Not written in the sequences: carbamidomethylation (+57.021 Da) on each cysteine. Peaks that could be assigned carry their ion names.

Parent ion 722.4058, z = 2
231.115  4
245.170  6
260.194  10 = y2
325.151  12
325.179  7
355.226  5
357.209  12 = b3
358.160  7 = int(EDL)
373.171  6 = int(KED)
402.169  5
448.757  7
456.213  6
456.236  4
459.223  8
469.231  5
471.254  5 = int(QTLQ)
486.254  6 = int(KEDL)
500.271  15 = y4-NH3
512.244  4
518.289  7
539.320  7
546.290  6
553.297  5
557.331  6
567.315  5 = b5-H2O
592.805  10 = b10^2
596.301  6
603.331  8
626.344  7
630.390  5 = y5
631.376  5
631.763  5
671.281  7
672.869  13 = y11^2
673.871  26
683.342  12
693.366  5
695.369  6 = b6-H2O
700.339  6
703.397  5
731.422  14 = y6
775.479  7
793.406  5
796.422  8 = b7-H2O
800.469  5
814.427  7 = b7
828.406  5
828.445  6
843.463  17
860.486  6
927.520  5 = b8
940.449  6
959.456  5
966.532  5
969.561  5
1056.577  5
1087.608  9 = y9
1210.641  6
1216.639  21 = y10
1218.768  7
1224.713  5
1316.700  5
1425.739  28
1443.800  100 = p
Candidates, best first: {"VKEDLQTLQELK": 0.99}
Elemental formula: C63H110N16O22
Calculated monoisotopic mass: 1442.7981 Da
Mass error: -0.7 ppm
Matched intensity: 45%
Cleavages seen: 7 of 11
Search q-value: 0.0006
From protein: 4-hydroxyphenylpyruvate dioxygenase (hpda, A0A6P6NQT6)
Protein positions: 312-323

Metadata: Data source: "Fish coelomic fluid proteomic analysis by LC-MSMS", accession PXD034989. Digest: trypsin. The measurements were made on timsTOF Pro.